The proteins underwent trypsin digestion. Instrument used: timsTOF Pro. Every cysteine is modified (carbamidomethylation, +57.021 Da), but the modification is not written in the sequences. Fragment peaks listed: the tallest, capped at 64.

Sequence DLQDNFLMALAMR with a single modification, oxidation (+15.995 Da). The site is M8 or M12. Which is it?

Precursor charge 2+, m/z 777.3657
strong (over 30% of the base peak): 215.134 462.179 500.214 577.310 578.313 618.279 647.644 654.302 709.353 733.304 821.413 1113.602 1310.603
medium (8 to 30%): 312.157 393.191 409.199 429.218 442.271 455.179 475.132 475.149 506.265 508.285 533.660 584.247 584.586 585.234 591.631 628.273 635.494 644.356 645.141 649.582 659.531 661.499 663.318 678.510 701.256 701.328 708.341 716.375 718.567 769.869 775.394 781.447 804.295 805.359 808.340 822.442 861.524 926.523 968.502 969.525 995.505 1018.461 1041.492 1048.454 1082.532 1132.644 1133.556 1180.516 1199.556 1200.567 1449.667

M12 is the modified position, so the peptide reads DLQDNFLMALAM[+15.9949]R. A fit to y3 at 393.191, y4 at 506.265 and y5 at 577.310 is obtained with M12 and not with M8.

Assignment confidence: very high, 99%
Ion assignments:
y3: 393.191
y4-CH4SO: 442.271
b4-NH3: 455.179
y4: 506.265
y5: 577.310
y11-H2O^2+: 654.302
y11^2+: 663.318
y6: 708.341
b6: 733.304
y7: 821.413
y8: 968.502
b9: 1048.454
y9: 1082.532
y10-NH3: 1180.516